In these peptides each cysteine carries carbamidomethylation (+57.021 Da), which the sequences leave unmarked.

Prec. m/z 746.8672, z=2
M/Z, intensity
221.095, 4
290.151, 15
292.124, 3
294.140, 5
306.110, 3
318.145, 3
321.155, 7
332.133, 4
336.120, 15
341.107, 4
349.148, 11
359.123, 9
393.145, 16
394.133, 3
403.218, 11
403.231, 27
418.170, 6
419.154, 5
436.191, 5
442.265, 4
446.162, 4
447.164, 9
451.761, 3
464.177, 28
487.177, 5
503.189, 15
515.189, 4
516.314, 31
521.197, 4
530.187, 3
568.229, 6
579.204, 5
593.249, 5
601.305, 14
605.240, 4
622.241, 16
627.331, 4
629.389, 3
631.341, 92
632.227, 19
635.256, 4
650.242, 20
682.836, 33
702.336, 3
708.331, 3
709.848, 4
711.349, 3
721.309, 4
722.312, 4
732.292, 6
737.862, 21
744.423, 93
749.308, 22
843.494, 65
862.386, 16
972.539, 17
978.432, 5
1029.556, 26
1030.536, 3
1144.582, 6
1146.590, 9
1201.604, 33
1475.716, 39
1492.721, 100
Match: AGYGDGEVLDLIDR
Estimated confidence: 99%
Mods: none; Molecular formula: C64H101N17O24; Precursor error: -0.5 ppm; Matched intensity: 76%; Cleavages seen: 11 of 13
Peak annotations: y3 +IDR (403.231); y4 +L (516.314); y5 +D (631.341); y6 +L (744.423); y7 +V (843.494); y8 +E (972.539); y9 +G (1029.556); y10 +D (1144.582); y11 +G (1201.604); y11(2+) (601.305); y12(2+) +Y (682.836); y13(2+) +G (711.349); b4 (349.148); b5 +D (464.177); b6 +G (521.197); b7 +E (650.242); b8 +V (749.308); b9 +L (862.386); y13-18(2+) (702.336); b5-18 (446.162); b6-18 (503.189); b7-18 (632.227); a4 (321.155); a7 (622.241); precursor-18(2+) (737.862); precursor (1492.721); int(YGD) (336.120)

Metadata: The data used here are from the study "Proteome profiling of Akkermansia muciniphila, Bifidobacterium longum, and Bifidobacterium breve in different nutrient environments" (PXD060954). The sample was taken from Akkermansia muciniphila ATCC BAA-835. Recorded for this sample: strain: ATCC BAA-835; treatment: monoculture; medium: BHI base medium; material: cell pellet; time: 24 h. Protease: trypsin. Source instrument: timsTOF Pro.